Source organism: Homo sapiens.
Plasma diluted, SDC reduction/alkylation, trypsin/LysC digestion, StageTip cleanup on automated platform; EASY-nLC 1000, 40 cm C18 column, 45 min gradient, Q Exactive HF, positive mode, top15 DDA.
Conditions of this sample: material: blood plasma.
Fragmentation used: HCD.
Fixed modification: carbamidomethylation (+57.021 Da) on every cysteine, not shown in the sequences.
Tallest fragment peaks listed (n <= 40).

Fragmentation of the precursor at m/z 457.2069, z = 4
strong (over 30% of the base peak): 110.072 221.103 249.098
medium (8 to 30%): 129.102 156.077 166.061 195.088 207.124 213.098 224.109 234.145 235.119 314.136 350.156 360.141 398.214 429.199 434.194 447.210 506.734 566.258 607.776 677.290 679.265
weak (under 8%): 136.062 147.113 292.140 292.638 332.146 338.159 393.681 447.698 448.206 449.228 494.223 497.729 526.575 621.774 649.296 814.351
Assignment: (pyro)-QHPHGHHPHGHHPHGH
ID confidence: 0.99
Runners-up: none in contention
PTMs: cyclisation to pyroglutamate on the N-terminus | Elemental formula: C80H100N34O18 | Explained intensity: 72% | Cleavages seen: 9 of 15 | Protein's organism: Homo sapiens | Observed mass: 1824.798 Da
Explained peaks: 110.072 [H immonium] | 156.077 [y1] | 195.088 [y2-H2O] | 207.124 [internal HP-CO] | 213.098 [y2] | 221.103 [a2] | 224.109 [y4^2] | 235.119 [internal HP] | 249.098 [b2] | 292.140 [internal PHG] | 292.638 [y5^2] | 332.146 [y3-H2O] | 338.159 [y9^3] | 350.156 [y3] | 429.199 [y4-H2O] | 447.210 [y4] | 494.223 [y13^3] | 506.734 [y9^2] | 526.575 [y14^3] | 566.258 [internal PHGHH] | 621.774 [b11^2] | 649.296 [a6] | 677.290 [b6] | 814.351 [b7]